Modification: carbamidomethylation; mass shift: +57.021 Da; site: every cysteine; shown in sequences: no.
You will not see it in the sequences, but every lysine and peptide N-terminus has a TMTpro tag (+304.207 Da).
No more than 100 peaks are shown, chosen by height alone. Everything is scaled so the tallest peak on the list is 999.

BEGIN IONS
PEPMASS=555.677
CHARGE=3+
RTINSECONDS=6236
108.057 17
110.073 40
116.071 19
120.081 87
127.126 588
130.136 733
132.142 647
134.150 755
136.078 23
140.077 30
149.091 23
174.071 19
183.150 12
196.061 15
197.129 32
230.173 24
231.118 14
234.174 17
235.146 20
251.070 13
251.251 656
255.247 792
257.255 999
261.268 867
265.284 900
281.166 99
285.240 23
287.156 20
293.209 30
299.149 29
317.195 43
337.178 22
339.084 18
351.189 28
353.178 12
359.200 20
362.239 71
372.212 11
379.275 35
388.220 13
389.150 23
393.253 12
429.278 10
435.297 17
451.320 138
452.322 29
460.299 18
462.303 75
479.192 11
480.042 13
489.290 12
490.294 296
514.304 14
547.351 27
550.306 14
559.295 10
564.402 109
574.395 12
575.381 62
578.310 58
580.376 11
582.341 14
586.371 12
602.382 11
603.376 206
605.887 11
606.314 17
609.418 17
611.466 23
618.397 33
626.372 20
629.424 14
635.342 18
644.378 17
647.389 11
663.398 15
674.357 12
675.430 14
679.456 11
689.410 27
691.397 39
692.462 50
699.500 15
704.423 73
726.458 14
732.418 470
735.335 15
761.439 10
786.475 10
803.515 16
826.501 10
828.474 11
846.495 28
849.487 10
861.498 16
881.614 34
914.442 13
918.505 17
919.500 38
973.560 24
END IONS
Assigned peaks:
127.126,reporter
130.136,reporter
132.142,reporter
134.150,reporter
362.239,b1+
451.320,y1+
452.322,y1+ iso1
462.303,a2+
490.294,b2+
564.402,y2+
575.381,a3+
603.376,b3+
675.430,y3-NH3+
692.462,y3+
704.423,a4+
732.418,b4+
828.474,b5-NH3+
973.560,b6+
Sequence: GQLELQQLK
Match probability: 99%
Chemical formula: C62[13C]14H131N15[15N]4O21
Share of listed intensity explained: 43%
Cleavages seen: 7 of 8
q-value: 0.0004

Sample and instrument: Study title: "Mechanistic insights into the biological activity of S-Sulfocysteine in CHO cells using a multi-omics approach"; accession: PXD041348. Species: Cricetulus griseus. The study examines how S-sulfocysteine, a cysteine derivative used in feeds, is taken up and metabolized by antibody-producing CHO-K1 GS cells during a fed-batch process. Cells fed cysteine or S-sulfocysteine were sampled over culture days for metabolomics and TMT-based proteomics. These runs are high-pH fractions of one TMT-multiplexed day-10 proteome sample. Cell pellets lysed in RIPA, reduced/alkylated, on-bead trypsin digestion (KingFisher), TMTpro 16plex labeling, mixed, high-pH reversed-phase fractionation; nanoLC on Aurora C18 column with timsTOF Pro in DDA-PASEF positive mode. Sample conditions: run type: fraction series; strain: CHO-K1 GS; material: cells; extract: tryptic peptides, high pH reversed-phase fraction; fraction: fraction 3. The enzyme used for digestion was trypsin. The spectra were recorded on timsTOF Pro.